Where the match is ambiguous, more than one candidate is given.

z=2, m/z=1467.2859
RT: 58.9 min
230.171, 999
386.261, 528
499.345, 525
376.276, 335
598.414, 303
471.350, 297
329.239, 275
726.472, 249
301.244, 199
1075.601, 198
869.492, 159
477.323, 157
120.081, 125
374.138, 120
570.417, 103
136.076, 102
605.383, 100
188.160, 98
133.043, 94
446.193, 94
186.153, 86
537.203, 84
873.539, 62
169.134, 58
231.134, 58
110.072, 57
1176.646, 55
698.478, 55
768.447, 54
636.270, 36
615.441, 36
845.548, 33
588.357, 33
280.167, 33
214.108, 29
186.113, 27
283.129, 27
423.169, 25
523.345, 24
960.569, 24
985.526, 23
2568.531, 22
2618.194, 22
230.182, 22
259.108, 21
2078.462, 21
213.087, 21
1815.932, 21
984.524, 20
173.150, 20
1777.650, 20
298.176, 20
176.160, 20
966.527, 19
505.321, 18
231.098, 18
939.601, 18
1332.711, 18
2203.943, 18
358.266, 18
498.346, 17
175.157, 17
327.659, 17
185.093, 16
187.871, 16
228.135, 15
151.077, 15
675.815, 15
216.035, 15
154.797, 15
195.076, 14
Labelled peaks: 376.276 is y1+ | 477.323 is y2+ | 605.383 is y3+ | 768.447 is y4+ | 869.492 is y5+ | 984.524 is y6+ | 329.239 is b1+ | 386.261 is b2+ | 499.345 is b3+ | 598.414 is b4+ | 726.472 is b5+ | 873.539 is b6+ | 960.569 is b7+ | 1075.601 is b8+ | 1176.646 is b9+ | 588.357 is y3-NH3+ | 301.244 is a1+ | 358.266 is a2+ | 471.350 is a3+ | 570.417 is a4+ | 698.478 is a5+ | 845.548 is a6+ | 213.087 is int TE-H2O | 228.135 is int VQ | 231.098 is int TE | 280.167 is int TPV-H2O | 298.176 is int TPV | 120.081 is imm F | 136.076 is imm Y | 230.171 is tag ion | 985.526 is y6+ isotope
Interpretation: [+229.1629]-VGLVQFSDTPVTEFSLDTYQTK[+229.1629]
Estimated probability: 99%
Not ruled out: none in contention
Formula: C128[13C]8H211N27[15N]2O42
Explained intensity: 79%
Backbone bonds with an ion: 15 of 21
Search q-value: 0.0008
Source protein: Collagen alpha-3(VI) chain (Col6a3, E9PWQ3)
Location: 677-698
Order taken from the database: P10-L16

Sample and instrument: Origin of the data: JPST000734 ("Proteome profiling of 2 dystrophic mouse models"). Sample species: Mus musculus. Sample conditions: strain: C57BL/6 background; material: tibialis anterior muscle; health: mixed: healthy and Duchenne muscular dystrophy models; multiplexed genotypes: wild type, mdx, mdx52 (3 mice each); fraction: IEF fraction 18. The peptides come from proteins digested with trypsin. The instrument was Q Exactive, and the fragmentation method was HCD.